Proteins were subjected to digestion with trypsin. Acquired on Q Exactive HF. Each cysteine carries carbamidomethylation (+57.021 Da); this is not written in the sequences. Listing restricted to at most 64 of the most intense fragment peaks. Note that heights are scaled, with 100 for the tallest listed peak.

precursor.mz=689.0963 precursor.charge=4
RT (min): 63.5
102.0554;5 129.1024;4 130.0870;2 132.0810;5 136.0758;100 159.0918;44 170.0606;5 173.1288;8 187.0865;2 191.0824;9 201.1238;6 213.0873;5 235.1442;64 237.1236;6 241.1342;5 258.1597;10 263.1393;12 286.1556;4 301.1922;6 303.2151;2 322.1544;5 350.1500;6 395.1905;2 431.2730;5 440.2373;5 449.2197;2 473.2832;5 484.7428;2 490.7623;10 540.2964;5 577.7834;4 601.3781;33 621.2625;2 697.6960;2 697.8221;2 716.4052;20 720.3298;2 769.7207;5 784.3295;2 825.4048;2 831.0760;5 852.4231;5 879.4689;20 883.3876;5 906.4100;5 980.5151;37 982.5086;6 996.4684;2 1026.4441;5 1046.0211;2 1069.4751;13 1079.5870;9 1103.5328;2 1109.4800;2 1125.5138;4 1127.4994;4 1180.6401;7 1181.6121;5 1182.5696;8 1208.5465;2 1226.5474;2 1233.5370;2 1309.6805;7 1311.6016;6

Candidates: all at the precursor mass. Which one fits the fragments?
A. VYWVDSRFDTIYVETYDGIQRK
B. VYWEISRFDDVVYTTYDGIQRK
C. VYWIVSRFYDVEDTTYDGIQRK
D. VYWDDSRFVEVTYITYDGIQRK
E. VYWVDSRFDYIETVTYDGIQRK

(E)
Matching b and y ions: 15 for A, 13 for B, 12 for C, 13 for D and 19 for E.

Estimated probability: 0.99
Fragment assignments:
136.0758	imm Y
235.1442	a2
159.0918	imm W
980.5151	y8
601.3781	y5
716.4052	y6
879.4689	y7
263.1393	b2
258.1597	WV-CO internal
490.7623	y8++
1079.5870	y9
173.1288	TV-CO internal
1180.6401	y10
1309.6805	y11
301.1922	y5++
350.1500	YW internal
201.1238	TV internal
102.0554	imm E
431.2730	y3
440.2373	y7++
831.0760	y20+++
322.1544	YW-CO internal
540.2964	y9++
129.1024	y1-H2O
286.1556	WV internal
1103.5328	y18++
303.2151	y2
1046.0211	y17++
130.0870	y1-NH3
697.6960	y17+++
449.2197	b3